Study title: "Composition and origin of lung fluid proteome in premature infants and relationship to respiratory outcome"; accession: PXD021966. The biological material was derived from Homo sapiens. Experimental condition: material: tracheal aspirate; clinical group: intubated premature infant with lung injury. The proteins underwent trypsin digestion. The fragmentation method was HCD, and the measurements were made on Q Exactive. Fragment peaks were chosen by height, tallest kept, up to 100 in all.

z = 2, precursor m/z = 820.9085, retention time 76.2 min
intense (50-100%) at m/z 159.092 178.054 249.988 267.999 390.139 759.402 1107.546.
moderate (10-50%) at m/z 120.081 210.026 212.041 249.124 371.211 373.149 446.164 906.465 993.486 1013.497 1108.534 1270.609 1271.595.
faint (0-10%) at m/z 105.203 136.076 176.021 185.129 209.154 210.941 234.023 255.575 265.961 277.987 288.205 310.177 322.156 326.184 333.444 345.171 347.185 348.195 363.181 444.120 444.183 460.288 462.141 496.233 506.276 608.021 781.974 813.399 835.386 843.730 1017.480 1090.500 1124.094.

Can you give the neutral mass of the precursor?
1639.802 Da, i.e. (m/z − 1.00728) × 2.

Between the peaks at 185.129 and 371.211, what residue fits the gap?
It works out to 186.082, which fits tryptophan (W) (residue mass 186.079).

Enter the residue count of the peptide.
Length: 14 residues.

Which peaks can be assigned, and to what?
288.205 y2; 460.288 y4; 759.402 y7; 906.465 y8; 993.486 y9; 1107.546 y10; 1270.609 y11; 185.129 b2; 371.211 b3; 1090.500 y10-NH3; 120.081 imm. F; 136.076 imm. Y; 159.092 imm. W

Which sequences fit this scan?
- LAWYNSFPSDATLR | 0.99

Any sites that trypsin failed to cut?
Zero missed sites.

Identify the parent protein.
Scavenger receptor cysteine-rich domain-containing protein DMBT1 (DMBT1, Q9UGM3), residues 1871 to 1884.

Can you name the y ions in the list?
y2, y4, y7, y8, y9, y10 and y11.

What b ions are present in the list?
b2 and b3.